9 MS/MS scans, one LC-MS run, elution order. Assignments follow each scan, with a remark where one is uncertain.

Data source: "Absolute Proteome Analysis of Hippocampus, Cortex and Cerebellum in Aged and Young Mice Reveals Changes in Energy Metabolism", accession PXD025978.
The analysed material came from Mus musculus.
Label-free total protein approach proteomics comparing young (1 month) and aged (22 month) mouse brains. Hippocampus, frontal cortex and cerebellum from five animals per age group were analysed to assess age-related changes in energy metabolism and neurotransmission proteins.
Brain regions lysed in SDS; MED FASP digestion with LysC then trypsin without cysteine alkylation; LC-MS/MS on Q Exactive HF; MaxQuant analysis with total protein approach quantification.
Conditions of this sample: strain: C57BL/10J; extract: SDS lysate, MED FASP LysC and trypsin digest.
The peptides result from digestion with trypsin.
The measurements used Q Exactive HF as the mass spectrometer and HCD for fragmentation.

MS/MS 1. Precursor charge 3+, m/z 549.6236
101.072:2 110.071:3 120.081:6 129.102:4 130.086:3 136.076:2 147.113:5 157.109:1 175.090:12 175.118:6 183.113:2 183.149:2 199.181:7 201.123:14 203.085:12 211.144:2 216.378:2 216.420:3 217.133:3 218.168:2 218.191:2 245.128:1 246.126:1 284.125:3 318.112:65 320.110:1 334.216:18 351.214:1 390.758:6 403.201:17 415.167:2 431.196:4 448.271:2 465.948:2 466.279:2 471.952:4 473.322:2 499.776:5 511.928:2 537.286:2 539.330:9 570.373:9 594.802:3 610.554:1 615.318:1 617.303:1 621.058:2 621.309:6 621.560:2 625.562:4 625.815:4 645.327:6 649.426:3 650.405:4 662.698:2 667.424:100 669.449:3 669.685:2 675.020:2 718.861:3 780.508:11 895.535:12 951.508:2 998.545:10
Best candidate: LPFTDGDTQQLQRK
How sure: 0.90
Identified fragments:
147.11 y1
537.29 y9²⁺
594.80 y10²⁺
645.33 y11²⁺
718.86 y12²⁺
511.93 y13³⁺
211.14 b2
129.10 y1-H2O
130.09 y1-NH3
998.55 y8-H2O
499.78 y8-H2O²⁺
183.15 a2
101.07 imm(Q)
120.08 imm(F)
Probably co-isolated: EMGIPLGPRK, 2+, precursor 549.31. Ions: b3 318.11, b4 431.20, y5 570.37, y6 667.42, y7 780.51, b9 951.51

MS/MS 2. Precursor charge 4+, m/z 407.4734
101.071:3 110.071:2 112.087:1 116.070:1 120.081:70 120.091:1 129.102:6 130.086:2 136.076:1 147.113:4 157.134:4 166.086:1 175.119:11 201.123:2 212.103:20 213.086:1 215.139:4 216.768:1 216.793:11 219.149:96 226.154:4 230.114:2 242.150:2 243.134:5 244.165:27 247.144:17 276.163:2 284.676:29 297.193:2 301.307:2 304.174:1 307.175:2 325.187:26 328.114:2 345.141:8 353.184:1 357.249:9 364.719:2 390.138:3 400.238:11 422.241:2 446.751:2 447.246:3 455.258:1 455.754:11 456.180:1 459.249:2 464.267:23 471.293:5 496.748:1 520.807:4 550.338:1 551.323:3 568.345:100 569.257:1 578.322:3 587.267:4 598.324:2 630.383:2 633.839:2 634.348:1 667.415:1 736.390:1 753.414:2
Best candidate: IETQDIQALRFHR
How sure: 0.99
Identified fragments:
175.12 y1
459.25 y3
364.72 y5²⁺
400.24 y6²⁺
464.27 y7²⁺
520.81 y8²⁺
578.32 y9²⁺
243.13 b2
587.27 b5
598.32 y4-NH3
455.75 y7-NH3²⁺
633.84 y10-NH3²⁺
569.26 b5-H2O
215.14 a2
345.14 int TQD
101.07 imm(Q)
110.07 imm(H)
112.09 imm(R-NH3)
120.08 imm(F)

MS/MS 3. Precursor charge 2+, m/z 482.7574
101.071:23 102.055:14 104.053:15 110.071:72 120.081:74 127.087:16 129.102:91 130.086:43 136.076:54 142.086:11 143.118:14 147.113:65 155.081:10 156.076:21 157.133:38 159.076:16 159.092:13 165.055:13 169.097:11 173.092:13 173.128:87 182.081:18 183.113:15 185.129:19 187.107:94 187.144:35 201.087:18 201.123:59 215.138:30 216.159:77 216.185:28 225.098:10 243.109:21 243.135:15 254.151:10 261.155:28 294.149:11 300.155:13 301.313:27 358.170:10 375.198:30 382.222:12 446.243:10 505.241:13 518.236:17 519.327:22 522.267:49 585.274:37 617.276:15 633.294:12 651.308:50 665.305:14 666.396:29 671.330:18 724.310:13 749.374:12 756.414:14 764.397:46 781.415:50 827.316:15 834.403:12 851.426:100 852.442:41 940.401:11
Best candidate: ISLEFNNK
How sure: 0.99
Identified fragments:
147.11 y1
261.16 y2
375.20 y3
522.27 y4
651.31 y5
764.40 y6
851.43 y7
201.12 b2
129.10 y1-H2O
130.09 y1-NH3
358.17 y3-NH3
505.24 y4-NH3
633.29 y5-H2O
834.40 y7-NH3
183.11 b2-H2O
173.13 a2
102.06 imm(E)
120.08 imm(F)

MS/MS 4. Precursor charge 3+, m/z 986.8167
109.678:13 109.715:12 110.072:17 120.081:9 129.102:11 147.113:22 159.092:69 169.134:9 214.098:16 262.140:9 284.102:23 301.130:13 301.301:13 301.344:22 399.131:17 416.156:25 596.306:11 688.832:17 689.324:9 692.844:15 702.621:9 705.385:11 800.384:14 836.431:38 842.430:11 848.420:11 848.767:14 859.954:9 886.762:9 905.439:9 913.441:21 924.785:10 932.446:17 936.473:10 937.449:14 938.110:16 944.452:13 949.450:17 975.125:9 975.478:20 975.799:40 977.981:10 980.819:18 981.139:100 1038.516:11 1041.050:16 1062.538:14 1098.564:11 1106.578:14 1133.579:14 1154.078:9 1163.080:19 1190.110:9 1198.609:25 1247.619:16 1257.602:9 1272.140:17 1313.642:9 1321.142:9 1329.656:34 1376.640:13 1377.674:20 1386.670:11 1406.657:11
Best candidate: WNDFAEDSLRVIQHNALEDRSISDK
How sure: 0.99
Identified fragments:
147.11 y1
262.14 y2
705.39 y6
949.45 y8
1062.54 y9
1133.58 y10
1247.62 y11
692.84 y12²⁺
1041.05 y18²⁺
1098.56 y19²⁺
1163.08 y20²⁺
1198.61 y21²⁺
1272.14 y22²⁺
1329.66 y23²⁺
1386.67 y24²⁺
924.79 y24³⁺
301.13 b2
416.16 b3
913.44 b15²⁺
1406.66 b24²⁺
129.10 y1-H2O
932.45 y8-NH3
1154.08 y20-H2O²⁺
1190.11 y21-NH3²⁺
1321.14 y23-NH3²⁺
1377.67 y24-H2O²⁺
284.10 b2-NH3
399.13 b3-NH3
980.82 p-H2O³⁺
981.14 p-NH3³⁺
110.07 imm(H)
120.08 imm(F)
159.09 imm(W)

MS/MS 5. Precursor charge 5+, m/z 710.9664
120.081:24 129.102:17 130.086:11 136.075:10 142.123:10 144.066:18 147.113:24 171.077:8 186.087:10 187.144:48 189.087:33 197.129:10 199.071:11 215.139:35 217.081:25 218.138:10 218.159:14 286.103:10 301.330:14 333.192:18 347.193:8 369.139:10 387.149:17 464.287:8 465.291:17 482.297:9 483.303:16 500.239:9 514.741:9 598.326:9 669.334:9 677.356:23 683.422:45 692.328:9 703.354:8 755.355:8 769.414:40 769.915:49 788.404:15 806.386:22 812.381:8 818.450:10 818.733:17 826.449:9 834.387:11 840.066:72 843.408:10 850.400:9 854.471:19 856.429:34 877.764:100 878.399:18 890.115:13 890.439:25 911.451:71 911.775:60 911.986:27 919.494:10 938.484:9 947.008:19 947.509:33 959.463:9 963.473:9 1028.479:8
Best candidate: DTSTIGQERVDSANALANGLIAGGHAARATVAEWK
How sure: 0.60
Identified fragments:
147.11 y1
333.19 y2
677.36 y13²⁺
769.41 y15²⁺
854.47 y17²⁺
947.01 y19²⁺
217.08 b2
129.10 y1-H2O
130.09 y1-NH3
199.07 b2-H2O
286.10 b3-H2O
387.15 b4-H2O
500.24 b5-H2O
189.09 a2
186.09 int AGG
769.92 y15²⁺ isotope
947.51 y19²⁺ isotope

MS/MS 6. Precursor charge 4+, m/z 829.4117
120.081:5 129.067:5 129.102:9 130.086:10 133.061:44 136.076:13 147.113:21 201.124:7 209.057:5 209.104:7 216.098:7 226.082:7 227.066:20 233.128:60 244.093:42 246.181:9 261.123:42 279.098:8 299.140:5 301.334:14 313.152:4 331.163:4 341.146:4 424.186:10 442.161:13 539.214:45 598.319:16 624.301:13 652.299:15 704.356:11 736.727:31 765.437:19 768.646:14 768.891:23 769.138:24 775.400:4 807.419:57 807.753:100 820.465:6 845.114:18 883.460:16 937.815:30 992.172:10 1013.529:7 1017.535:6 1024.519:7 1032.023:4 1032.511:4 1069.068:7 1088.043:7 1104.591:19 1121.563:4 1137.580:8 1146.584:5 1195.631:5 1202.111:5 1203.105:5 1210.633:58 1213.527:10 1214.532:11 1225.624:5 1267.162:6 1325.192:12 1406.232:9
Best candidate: DQPYYDIPDAPYRITVPDTYEARESIVK
How sure: 0.90
Identified fragments:
147.11 y1
246.18 y2
1195.63 y10
598.32 y10²⁺
704.36 y12²⁺
1069.07 y18²⁺
1104.59 y19²⁺
736.73 y19³⁺
1210.63 y21²⁺
807.42 y21³⁺
1267.16 y22²⁺
845.11 y22³⁺
883.46 y23³⁺
1406.23 y24²⁺
937.82 y24³⁺
992.17 y25³⁺
1024.52 y26³⁺
244.09 b2
341.15 b3
129.10 y1-H2O
130.09 y1-NH3
1202.11 y21-NH3²⁺
226.08 b2-H2O
227.07 b2-NH3
216.10 a2
313.15 a3
201.12 int TV
233.13 int PY-CO
261.12 int PY
279.10 int YD
424.19 int PYY
442.16 int YYD
539.21 int PYYD
652.30 int PYYDI
136.08 imm(Y)
807.75 y21³⁺ isotope

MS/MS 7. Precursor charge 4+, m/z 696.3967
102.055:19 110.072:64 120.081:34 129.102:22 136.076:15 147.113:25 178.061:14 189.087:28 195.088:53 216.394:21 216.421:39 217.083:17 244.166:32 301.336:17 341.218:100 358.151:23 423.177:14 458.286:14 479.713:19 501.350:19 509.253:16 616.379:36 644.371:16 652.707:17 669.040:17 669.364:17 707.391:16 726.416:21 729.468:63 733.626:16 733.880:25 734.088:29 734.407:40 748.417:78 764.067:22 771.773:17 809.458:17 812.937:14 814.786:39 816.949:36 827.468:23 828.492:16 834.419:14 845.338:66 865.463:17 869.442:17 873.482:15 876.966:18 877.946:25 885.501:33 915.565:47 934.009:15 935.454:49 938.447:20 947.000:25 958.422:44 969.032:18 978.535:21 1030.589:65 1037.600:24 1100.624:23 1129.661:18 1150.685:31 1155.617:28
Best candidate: LREVVETPLLHPERFVNLGIEPPK
How sure: 0.90
Identified fragments:
147.11 y1
244.17 y2
341.22 y3
748.42 y13²⁺
816.95 y14²⁺
873.48 y15²⁺
652.71 y17³⁺
726.42 b6
827.47 b7
1037.60 b9
1150.69 b10
644.37 b11²⁺
1100.62 b19²⁺
734.09 b19³⁺
771.77 b20³⁺
814.79 b21³⁺
129.10 y1-H2O
809.46 b7-H2O
102.06 imm(E)
110.07 imm(H)
120.08 imm(F)

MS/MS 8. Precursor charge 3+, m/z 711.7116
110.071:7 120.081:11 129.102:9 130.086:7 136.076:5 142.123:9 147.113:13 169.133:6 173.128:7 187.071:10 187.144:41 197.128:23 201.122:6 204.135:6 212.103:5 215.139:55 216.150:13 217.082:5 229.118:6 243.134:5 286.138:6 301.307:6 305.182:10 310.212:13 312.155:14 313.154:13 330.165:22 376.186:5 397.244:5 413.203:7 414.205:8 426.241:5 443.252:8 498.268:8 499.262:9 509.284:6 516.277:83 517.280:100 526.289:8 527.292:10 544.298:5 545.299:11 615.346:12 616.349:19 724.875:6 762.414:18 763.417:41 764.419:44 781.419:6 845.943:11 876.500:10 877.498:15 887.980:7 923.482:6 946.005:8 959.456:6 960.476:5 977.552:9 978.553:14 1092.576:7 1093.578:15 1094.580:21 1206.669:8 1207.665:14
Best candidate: ELSIELANIRDEVAFNTAK
How sure: 0.90
Identified fragments:
147.11 y1
724.88 y13²⁺
781.42 y14²⁺
845.94 y15²⁺
946.01 y17²⁺
243.13 b2
330.17 b3
443.25 b4
129.10 y1-H2O
130.09 y1-NH3
201.12 y2-NH3
312.16 b3-H2O
215.14 a2
120.08 imm(F)

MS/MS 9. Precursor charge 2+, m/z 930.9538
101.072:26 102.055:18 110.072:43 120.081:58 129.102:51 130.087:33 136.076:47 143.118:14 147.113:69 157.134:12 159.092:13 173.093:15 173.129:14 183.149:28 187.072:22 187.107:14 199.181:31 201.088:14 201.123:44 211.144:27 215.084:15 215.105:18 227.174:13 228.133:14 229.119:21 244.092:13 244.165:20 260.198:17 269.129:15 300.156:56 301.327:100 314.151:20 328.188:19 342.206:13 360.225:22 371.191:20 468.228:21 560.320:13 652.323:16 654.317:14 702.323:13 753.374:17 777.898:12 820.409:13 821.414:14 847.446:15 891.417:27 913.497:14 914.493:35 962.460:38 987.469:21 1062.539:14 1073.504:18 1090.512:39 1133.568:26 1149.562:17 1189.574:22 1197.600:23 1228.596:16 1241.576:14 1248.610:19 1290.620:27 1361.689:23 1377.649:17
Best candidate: DALAEATVQAAEMAADGVK
How sure: 0.99
Identified fragments:
147.11 y1
891.42 y9
962.46 y10
1090.51 y11
1189.57 y12
1290.62 y13
1361.69 y14
187.07 b2
300.16 b3
371.19 b4
129.10 y1-H2O
130.09 y1-NH3
1073.50 y11-NH3
654.32 b7-H2O
753.37 b8-H2O
244.09 int ADG
101.07 imm(Q)
102.06 imm(E)